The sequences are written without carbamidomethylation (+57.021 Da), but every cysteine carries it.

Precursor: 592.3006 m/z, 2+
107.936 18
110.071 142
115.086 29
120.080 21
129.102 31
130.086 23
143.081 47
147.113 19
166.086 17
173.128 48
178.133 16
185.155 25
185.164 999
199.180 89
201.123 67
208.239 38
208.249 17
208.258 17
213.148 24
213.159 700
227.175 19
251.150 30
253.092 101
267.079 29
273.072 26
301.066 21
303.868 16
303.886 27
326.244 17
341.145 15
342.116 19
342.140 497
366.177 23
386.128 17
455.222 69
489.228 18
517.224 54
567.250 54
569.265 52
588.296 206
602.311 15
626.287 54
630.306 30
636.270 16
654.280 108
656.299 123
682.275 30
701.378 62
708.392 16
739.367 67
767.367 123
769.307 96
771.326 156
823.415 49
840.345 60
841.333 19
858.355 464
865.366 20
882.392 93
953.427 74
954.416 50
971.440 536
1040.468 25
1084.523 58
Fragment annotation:
* 110.071 = imm. H
* 173.128 = int(LS-CO)
* 185.164 = a2
* 199.180 = int(LL-CO)
* 201.123 = int(LS)
* 213.159 = b2
* 227.175 = int(LL)
* 251.150 = int(LH)
* 253.092 = int(HD)
* 326.244 = b3
* 342.140 = y3
* 366.177 = int(LHD)
* 455.222 = y4
* 569.265 = y5
* 656.299 = y6
* 771.326 = y7
* 840.345 = y8-H2O
* 841.333 = y8-NH3
* 858.355 = y8
* 953.427 = y9-H2O
* 954.416 = y9-NH3
* 971.440 = y9
* 1084.523 = y10
Rank 1: VLLSDSNLHDA
Match probability: 0.99
PTMs: none | Formula: C50H82N14O19 | Monoisotopic mass: 1182.5881 Da | Error: -1.2 ppm | Share of listed intensity explained: 73% | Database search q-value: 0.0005 | Source protein: Anamorsin (CIAPIN1, Q6FI81) | Residues: 302-312 | Precursor neutral mass: 1182.587 Da | Stretches of unproven order: H9-A11

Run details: Species sampled: Homo sapiens. Conditions of this sample: material: right atrium biopsy; clinical group: mitral valve regurgitation; fraction: 11. Proteins were proteolysed with trypsin. Precursors were fragmented using HCD; instrument: Q Exactive.